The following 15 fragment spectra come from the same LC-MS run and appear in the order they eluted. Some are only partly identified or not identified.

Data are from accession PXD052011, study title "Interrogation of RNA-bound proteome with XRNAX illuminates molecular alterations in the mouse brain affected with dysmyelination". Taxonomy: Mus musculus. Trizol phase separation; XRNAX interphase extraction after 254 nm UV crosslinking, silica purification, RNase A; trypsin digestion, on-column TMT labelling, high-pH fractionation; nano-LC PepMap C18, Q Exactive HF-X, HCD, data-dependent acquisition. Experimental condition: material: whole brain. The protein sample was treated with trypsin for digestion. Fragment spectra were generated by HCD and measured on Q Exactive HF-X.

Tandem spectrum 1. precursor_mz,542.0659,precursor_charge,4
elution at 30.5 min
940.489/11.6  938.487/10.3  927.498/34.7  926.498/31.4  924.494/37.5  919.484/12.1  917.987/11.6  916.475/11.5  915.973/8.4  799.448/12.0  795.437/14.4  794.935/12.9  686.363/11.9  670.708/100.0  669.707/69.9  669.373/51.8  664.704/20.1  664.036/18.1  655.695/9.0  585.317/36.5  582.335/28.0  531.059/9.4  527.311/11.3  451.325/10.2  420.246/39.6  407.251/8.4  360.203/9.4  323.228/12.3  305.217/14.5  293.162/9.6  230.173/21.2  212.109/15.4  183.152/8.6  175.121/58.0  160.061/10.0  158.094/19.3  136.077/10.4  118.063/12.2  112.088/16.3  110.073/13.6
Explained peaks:
y1 +R 175.121
y3 +GQ 360.203
y5 +PQ 585.317
y5²⁺ 293.162
y6 +T 686.363
y7 +L 799.448
y13³⁺ 582.335
b1 +(+304.21)-D 420.246
b9³⁺ 527.311
y1-NH3 158.094
immonium R-NH3 112.088
tag ion 305.217
Peptide candidates:
1. (+304.21)-DQDGGRK(+304.21)LTPQGQR isolated at M+1: good, 85%
Molecular formula: C78[13C]14H156N26[15N]4O29
Precursor neutral mass: 2164.234 Da (M+1 peak)
Stretches of unproven order: Q2-K7, P10-Q11, G12-Q13

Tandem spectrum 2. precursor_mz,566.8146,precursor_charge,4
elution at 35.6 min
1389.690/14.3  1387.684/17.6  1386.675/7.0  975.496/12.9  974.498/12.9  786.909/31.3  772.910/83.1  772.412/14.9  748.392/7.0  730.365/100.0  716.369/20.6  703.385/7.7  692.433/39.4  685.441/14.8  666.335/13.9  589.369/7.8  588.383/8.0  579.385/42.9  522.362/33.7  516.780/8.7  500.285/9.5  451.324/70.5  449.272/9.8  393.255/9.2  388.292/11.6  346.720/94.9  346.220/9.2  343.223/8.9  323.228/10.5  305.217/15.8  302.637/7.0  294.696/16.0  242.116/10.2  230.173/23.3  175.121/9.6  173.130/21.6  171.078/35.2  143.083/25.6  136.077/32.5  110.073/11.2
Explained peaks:
y1 +K(+304.21) 451.324
y2 +A 522.362
y3 +G 579.385
y4 +P(+15.99) 692.433
y4²⁺ 346.720
b2 +(+304.21)-GS 449.272
b5 +P(+15.99)GE 748.392
b8²⁺ +AGR 516.780
b11²⁺ +P(+15.99)GE 666.335
b13²⁺ +AG 730.365
b14²⁺ +L 786.909
int. P(+15.99)G-CO 143.083
int. P(+15.99)G 171.078
int. P(+15.99)GA 242.116
tag ion 305.217
Peptide candidates:
1. (+304.21)-GSP(+15.99)GEAGRP(+15.99)GEAGLP(+15.99)GAK(+304.21): fair, 70%
Precursor neutral mass: 2263.229 Da

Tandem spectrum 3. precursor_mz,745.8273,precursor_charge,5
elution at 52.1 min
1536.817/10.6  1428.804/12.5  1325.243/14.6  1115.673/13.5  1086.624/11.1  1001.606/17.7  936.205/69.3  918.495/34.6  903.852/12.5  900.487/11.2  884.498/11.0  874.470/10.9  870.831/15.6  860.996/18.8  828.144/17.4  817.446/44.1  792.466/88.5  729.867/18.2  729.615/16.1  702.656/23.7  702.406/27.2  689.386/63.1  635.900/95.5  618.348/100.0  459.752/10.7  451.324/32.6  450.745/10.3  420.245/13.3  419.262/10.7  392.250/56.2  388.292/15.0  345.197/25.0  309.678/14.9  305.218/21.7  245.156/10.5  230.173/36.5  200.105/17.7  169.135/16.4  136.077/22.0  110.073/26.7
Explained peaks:
y1 +K(+304.21) 451.324
y6 1001.606
y8²⁺ +IR 635.900
y11²⁺ +PTD 792.466
y12²⁺ +H 860.996
y16³⁺ 828.144
y17³⁺ +Q 870.831
y18³⁺ +V 903.852
y19³⁺ +P 936.205
b1 +(+304.21)-S 392.250
b3 +PE 618.348
b4 +A 689.386
b5 +Q 817.446
b6 +T 918.495
b6-H2O 900.487
int. AQ 200.105
immonium H 110.073
tag ion 305.218
Peptide candidates:
1. (+304.21)-SPEAQTPVQEEAK(+304.21)HPTDIRPPEQVK(+304.21) isolated at M+1: firm, 98%
Molecular formula: C145[13C]21H270N38[15N]6O51
Precursor neutral mass: 3724.100 Da (M+1 peak)
Stretches of unproven order: P2-E3, E10-K13, P15-D17, I18-R19, P20-V24

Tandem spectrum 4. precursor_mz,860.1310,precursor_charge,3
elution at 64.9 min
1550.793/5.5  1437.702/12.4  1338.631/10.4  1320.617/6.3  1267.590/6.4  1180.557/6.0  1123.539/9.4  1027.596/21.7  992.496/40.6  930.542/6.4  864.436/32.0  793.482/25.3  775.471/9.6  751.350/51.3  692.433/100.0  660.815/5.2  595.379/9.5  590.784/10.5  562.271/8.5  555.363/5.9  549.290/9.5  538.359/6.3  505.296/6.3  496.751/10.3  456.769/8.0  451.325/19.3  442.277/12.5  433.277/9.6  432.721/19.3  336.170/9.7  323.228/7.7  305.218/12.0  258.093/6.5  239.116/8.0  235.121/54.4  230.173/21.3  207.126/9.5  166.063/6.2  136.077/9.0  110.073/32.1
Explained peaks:
y1 +K(+304.21) 451.325
y2 +S 538.359
y3 +G 595.379
y4 +P 692.433
y5 +T 793.482
y6 +H 930.542
y7 +P 1027.596
b2 +(+304.21)-ED 549.290
b4 +SD 751.350
b5 +I 864.436
b6 +Q 992.496
b7 +M 1123.539
b8 +G 1180.557
b9 +S 1267.590
b10 +A 1338.631
b11 +V 1437.702
b12 +L 1550.793
y5-H2O 775.471
y6-H2O²⁺ 456.769
y7-H2O²⁺ 505.296
b10-H2O 1320.617
int. PH-CO 207.126
int. PH 235.121
int. HT 239.116
int. PHT 336.170
immonium H 110.073
tag ion 305.218
Peptide candidates:
1. (+304.21)-EDSDIQMGSAVLPHTPGSK(+304.21) isolated at M+1: firm, 99%
Molecular formula: C98[13C]14H183N25[15N]4O37S
Precursor neutral mass: 2577.371 Da (M+1 peak)
Stretches of unproven order: E1-D2, S3-D4

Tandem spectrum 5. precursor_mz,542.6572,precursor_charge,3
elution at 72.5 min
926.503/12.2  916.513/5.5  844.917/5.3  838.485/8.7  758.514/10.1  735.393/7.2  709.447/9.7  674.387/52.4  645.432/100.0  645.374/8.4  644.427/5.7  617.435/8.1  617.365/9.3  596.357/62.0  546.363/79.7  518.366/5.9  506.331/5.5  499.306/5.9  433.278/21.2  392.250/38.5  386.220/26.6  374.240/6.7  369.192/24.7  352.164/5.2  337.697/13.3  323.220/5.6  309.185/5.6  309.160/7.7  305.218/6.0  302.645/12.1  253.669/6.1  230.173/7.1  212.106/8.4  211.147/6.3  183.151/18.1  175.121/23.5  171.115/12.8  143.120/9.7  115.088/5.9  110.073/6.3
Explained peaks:
y1 +R 175.121
y3 +PN 386.220
y4 +L 499.306
y5 +P 596.357
y6 +L 709.447
y7 +E 838.485
b1 +(+304.21)-S 392.250
b3 +PQ 617.365
b4 +G 674.387
b6 +LE 916.513
y3-NH3 369.192
tag ion 305.218
Peptide candidates:
1. (+304.21)-SPQGLELPLPNR isolated at M+1: firm, 99%
Molecular formula: C66[13C]7H122N18[15N]2O21
Precursor neutral mass: 1624.950 Da (M+1 peak)
Stretches of unproven order: P2-Q3, P10-N11

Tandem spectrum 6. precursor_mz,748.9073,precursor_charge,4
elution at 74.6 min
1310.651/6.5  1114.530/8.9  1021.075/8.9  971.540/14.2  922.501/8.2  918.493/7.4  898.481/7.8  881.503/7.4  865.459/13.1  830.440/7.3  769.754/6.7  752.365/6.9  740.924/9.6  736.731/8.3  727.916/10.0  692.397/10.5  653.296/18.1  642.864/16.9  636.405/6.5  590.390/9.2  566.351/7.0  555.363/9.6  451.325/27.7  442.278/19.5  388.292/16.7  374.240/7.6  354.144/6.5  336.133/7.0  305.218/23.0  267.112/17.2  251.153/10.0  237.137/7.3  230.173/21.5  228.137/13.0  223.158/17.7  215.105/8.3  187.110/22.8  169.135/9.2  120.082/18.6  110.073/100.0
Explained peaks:
y1 +K(+304.21) 451.325
b1 +(+304.21)-H 442.278
b2 +I 555.363
b12²⁺ 922.501
b3-H2O 636.405
immonium H 110.073
immonium F 120.082
Peptide candidates:
1. (+304.21)-HIVERNTEFYHIPTHSDASK(+304.21) isolated at M+3: speculative, 25%
2. (+304.21)-HIVERN(+0.98)TEFYHIPTHSDASK(+304.21) isolated at M+2: speculative, 5%
A deamidated peptide is hard to tell from a heavier isotope of the unmodified one.
Precursor neutral mass: 2991.600 Da (M+3 peak)

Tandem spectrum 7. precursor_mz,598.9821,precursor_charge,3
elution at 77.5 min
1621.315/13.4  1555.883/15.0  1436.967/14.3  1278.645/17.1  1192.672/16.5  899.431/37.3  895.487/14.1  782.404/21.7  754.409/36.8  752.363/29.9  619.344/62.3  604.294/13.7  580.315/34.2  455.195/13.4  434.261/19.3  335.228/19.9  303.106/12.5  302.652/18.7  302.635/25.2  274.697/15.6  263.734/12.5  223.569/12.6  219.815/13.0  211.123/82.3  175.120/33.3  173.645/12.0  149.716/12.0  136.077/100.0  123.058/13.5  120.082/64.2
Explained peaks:
y1 +R 175.120
y4 +YIE 580.315
y6 +GD 752.363
y7 +F 899.431
b1 +(+304.21)-E 434.261
b3 +QG 619.344
b4 +Y 782.404
b5 +I 895.487
a4 754.409
immonium F 120.082
immonium Y 136.077
Peptide candidates:
1. (+304.21)-EQGYIFGDYIER isolated at M+1: firm, 99%
Molecular formula: C76[13C]7H121N17[15N]2O25
Precursor neutral mass: 1793.924 Da (M+1 peak)
Stretches of unproven order: Q2-G3, G7-D8, Y9-E11

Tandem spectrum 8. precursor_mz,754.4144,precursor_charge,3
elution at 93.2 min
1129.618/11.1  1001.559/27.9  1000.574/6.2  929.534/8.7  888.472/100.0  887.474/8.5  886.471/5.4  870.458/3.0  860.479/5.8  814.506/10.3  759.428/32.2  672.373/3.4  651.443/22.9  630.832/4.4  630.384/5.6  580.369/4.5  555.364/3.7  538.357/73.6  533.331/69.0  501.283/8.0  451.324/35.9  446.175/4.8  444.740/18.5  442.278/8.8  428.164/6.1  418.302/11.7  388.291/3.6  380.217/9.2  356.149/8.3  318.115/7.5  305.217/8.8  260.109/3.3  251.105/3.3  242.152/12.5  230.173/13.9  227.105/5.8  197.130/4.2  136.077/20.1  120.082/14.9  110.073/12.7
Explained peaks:
y1 +K(+304.21) 451.324
y2 +S 538.357
y3 +I 651.443
y4 +Y 814.506
y5 +D 929.534
y6 +A 1000.574
b1 +(+304.21)-L 418.302
b2 +D 533.331
b3 +P 630.384
b4 +E 759.428
b5 +E 888.472
b6 +I 1001.559
b7 +Q 1129.618
b5-H2O 870.458
a5 860.479
int. PE 227.105
int. IQ 242.152
int. QM 260.109
int. MAD 318.115
int. PEE 356.149
int. QMAD 446.175
immonium Y 136.077
tag ion 305.217
Peptide candidates:
1. (+304.21)-LDPEEIQMADYISK(+304.21) isolated at M+1: firm, 99%
Molecular formula: C88[13C]14H164N18[15N]4O32S
Precursor neutral mass: 2260.221 Da (M+1 peak)
Stretches of unproven order: none

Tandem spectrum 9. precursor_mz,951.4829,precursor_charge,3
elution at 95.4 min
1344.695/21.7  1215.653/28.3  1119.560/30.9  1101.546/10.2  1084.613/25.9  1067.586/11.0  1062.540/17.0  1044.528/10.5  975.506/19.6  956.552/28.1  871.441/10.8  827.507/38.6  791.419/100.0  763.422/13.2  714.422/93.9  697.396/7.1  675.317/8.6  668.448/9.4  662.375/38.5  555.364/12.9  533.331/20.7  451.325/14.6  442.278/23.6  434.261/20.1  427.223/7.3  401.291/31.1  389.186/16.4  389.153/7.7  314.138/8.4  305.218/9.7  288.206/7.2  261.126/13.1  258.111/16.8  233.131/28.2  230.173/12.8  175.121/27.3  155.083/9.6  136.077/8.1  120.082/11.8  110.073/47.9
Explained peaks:
y1 +R 175.121
y2 +L 288.206
y3 +L 401.291
y6 +PTD 714.422
y7 +L 827.507
y8 +E 956.552
y9 +Q 1084.613
y10 +M 1215.653
y11 +E 1344.695
b1 +(+304.21)-E 434.261
b2 +V 533.331
b3 +E 662.375
b4 +E 791.419
b6 +PS 975.506
b7 +S 1062.540
b8 +G 1119.560
y6-NH3 697.396
y9-NH3 1067.586
b7-H2O 1044.528
b8-H2O 1101.546
a4 763.422
int. GP 155.083
int. PY-CO 233.131
int. QE 258.111
int. PY 261.126
int. EPS 314.138
int. QEM 389.153
int. PYQ 389.186
int. LPTD 427.223
immonium Y 136.077
tag ion 305.218
Peptide candidates:
1. (+304.21)-EVEEPSSGPYQEMQELPTDLLR isolated at M+1: firm, 98%
Molecular formula: C117[13C]7H196N28[15N]2O44S
Precursor neutral mass: 2851.427 Da (M+1 peak)
Stretches of unproven order: P5-S6, P9-Q11, P17-D19

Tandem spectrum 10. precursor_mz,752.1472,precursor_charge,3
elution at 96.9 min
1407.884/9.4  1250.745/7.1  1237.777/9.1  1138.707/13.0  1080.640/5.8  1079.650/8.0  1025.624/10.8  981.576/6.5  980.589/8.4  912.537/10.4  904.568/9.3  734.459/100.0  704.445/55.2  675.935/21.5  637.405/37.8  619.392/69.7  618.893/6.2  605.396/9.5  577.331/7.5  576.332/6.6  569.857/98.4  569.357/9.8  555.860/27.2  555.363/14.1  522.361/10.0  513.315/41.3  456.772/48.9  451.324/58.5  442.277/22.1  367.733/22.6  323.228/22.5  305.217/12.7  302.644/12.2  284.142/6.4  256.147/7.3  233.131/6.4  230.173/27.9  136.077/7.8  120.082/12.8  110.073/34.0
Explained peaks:
y6²⁺ 522.361
b1 +(+304.21)-H 442.277
b2 +L 555.363
immonium H 110.073
Peptide candidates:
1. (+304.21)-HLLEN(+0.98)LNALK(+304.21)IPLR isolated at M+1: speculative, 10%
2. (+304.21)-HITVRNAWK(+304.21)SK(+304.21) isolated at M+2: speculative, 10%
3. (+304.21)-HLLENLN(+0.98)ALK(+304.21)IPLR isolated at M+1: speculative, 10%
4. (+304.21)-HLLENLNALK(+304.21)IPLR isolated at M+2: speculative, 10%
Precursor neutral mass: 2253.420 Da (M+1 peak)

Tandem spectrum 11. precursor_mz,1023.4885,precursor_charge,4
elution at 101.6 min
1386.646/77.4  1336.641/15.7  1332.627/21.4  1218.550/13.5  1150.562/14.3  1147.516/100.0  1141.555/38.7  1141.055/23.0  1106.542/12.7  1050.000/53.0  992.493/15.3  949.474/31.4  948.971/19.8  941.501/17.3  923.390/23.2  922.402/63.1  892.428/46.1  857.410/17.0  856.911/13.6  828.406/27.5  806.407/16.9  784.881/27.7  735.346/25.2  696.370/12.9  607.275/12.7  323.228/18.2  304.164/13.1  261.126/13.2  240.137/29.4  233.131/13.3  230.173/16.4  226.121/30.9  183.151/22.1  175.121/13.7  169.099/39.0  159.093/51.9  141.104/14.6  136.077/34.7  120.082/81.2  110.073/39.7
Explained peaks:
y1 +R 175.121
y2 +E 304.164
y5 +SSE 607.275
y8 +PSM 922.402
y10 +PQ 1147.516
y11 +A 1218.550
y13 +PA 1386.646
b5 828.406
b6 +L 941.501
b9 +MME 1332.627
b10²⁺ +H 735.346
b11²⁺ +V 784.881
b13²⁺ +SG 856.911
b14²⁺ +A 892.428
b15²⁺ +L 948.971
b16²⁺ +S 992.493
b17²⁺ +D 1050.000
b18²⁺ +L 1106.542
b19-H2O²⁺ 1141.055
int. AP-CO 141.104
int. AP 169.099
int. PQ 226.121
int. APA 240.137
immonium H 110.073
immonium F 120.082
immonium Y 136.077
b13²⁺ M+1 857.410
b15²⁺ M+1 949.474
b19-H2O²⁺ M+1 1141.555
Peptide candidates:
1. (+304.21)-DASSYLMMEHVSGALSDLSFGEAPAAPQPSMSSEER isolated at M+2: firm, 99%
Molecular formula: C167[13C]7H271N43[15N]2O62S3
Precursor neutral mass: 4089.925 Da (M+2 peak)
Stretches of unproven order: D1-Y5, M7-E9, S12-G13, S19-A23, P24-A25, P27-Q28, P29-M31, S32-E34

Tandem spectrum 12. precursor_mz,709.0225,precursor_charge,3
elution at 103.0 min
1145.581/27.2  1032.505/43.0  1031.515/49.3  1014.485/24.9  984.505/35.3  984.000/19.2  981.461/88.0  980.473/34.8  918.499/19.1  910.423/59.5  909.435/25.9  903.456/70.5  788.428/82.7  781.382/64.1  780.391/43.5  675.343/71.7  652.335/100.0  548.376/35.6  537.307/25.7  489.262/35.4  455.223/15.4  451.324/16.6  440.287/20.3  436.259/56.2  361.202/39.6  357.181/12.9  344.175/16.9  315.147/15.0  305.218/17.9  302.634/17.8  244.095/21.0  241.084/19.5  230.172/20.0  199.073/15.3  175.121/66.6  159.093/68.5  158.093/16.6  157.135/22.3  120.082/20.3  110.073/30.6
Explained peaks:
y1 +R 175.121
y2 +W 361.202
y3 +Q 489.262
y4 +W 675.343
y5 +L 788.428
y6 +D 903.456
y7 +Q(+0.98) 1032.505
y8 +I 1145.581
b1 +(+304.21)-M 436.259
b2 +T 537.307
b3 +D 652.335
b4 +Q 780.391
b5 +E 909.435
b6 +A 980.473
y1-NH3 158.093
y2-NH3 344.175
y7-H2O 1014.485
int. DQ 244.095
int. WQ 315.147
immonium W 159.093
tag ion 305.218
Peptide candidates:
1. (+304.21)-MTDQEAIQ(+0.98)DLWQWR: tentative, 55%
2. (+304.21)-MTDQ(+0.98)EAIQDLWQWR: speculative, 35%
Same sequence; the site is what is uncertain.
Precursor neutral mass: 2124.046 Da

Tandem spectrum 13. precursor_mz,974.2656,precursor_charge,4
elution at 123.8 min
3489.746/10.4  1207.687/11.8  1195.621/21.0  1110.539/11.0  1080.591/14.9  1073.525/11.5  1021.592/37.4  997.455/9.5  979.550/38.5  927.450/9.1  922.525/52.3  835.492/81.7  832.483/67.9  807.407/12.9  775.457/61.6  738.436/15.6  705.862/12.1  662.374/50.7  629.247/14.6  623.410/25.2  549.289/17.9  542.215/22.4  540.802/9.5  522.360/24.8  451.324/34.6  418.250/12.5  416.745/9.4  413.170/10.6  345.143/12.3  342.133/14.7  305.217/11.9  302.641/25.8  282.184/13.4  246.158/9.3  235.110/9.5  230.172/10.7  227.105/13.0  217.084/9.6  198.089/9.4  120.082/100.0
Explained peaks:
y1 +K(+304.21) 451.324
y2 +A 522.360
y3 +T 623.410
y4 +D 738.436
y5 +P 835.492
y5²⁺ 418.250
y6 +S 922.525
y7 +V 1021.592
y9 +SV 1207.687
b2 +(+304.21)-DE 549.289
b3 +L 662.374
b4 +L 775.457
b5 +G 832.483
b6 +F 979.550
b7 +T 1080.591
b8 +D 1195.621
int. TD 217.084
int. PE 227.105
int. SF 235.110
int. PED 342.133
int. TDQ 345.143
int. PEDA 413.170
int. PEDAE 542.215
int. PEDAES 629.247
immonium F 120.082
tag ion 305.217
Peptide candidates:
1. (+304.21)-DELLGFTDQSFSPEDAESLSVLSVVSPDTAK(+304.21) isolated at M+2: firm, 99%
Molecular formula: C159[13C]14H273N35[15N]4O61
Precursor neutral mass: 3893.033 Da (M+2 peak)
Stretches of unproven order: D1-E2, Q9-L22, S23-V24

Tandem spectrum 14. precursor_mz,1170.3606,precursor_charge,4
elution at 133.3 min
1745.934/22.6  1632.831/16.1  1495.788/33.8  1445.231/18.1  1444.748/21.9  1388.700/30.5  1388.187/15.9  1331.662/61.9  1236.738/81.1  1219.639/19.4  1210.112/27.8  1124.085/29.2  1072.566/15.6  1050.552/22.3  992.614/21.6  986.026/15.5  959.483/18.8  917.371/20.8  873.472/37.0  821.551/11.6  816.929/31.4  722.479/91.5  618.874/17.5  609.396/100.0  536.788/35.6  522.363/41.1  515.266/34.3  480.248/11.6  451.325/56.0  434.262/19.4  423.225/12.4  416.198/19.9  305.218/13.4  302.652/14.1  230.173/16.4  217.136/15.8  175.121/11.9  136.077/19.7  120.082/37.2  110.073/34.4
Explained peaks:
y1 +K(+304.21) 451.325
y2 +A 522.363
y3 +S 609.396
y4 +I 722.479
y5 +V 821.551
y7 +GN 992.614
y9 +PF 1236.738
y9²⁺ 618.874
b1 +(+304.21)-E 434.262
b7 959.483
b8 +L 1072.566
b9 +F 1219.639
b11 +IY 1495.788
b12²⁺ +H 816.929
b13 +L 1745.934
b13²⁺ 873.472
b15²⁺ +PQ 986.026
b16²⁺ +E 1050.552
b17²⁺ +F 1124.085
b19²⁺ +GD 1210.112
b21²⁺ +QD 1331.662
b22²⁺ +I 1388.187
b23²⁺ +L 1444.748
int. PFGN 416.198
int. PFGNV 515.266
immonium H 110.073
immonium F 120.082
immonium Y 136.077
tag ion 305.218
b22²⁺ M+1 1388.700
Peptide candidates:
1. (+304.21)-EGPEGANLFIYHLPQEFGDQDILQMFM(+15.99)PFGNVISAK(+304.21) isolated at M+1: tentative, 50%
2. (+304.21)-EGPEGANLFIYHLPQEFGDQDILQM(+15.99)FMPFGNVISAK(+304.21) isolated at M+1: tentative, 45%
Same sequence; the site is what is uncertain.
Precursor neutral mass: 4677.413 Da (M+1 peak)

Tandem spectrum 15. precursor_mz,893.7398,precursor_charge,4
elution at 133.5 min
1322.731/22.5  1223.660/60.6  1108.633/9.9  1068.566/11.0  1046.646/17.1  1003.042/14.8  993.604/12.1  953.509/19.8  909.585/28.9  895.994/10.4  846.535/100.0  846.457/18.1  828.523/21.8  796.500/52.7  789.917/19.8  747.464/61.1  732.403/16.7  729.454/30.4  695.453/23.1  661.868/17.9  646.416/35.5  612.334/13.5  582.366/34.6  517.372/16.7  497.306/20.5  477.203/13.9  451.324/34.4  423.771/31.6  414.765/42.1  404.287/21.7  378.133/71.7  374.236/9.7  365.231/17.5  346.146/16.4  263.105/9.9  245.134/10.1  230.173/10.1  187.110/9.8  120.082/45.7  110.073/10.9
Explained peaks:
y1 +K(+304.21) 451.324
y2 +M 582.366
y3 +L 695.453
y4 +T 796.500
y5 +L 909.585
y6 +H 1046.646
y11²⁺ 732.403
y12²⁺ +D 789.917
y13²⁺ +L 846.457
y14²⁺ +V 895.994
y15²⁺ +D 953.509
y16²⁺ +V 1003.042
y17²⁺ +M 1068.566
b1 +(+304.21)-V 404.287
b2 +L 517.372
b3 +E 646.416
b4 +T 747.464
b5 +V 846.535
b6 +F 993.604
b7 +D 1108.633
b8 +D 1223.660
b9 +V 1322.731
b4-H2O 729.454
b5-H2O 828.523
int. IM 245.134
int. FD 263.105
int. MVD 346.146
int. FDD 378.133
int. VFDD 477.203
immonium H 110.073
immonium F 120.082
Peptide candidates:
1. (+304.21)-VLETVFDDVIMVDVLDSGDSAHLTLMK(+304.21) isolated at M+1: firm, 99%
Molecular formula: C146[13C]14H262N32[15N]4O50S2
Precursor neutral mass: 3570.930 Da (M+1 peak)
Stretches of unproven order: S17-A21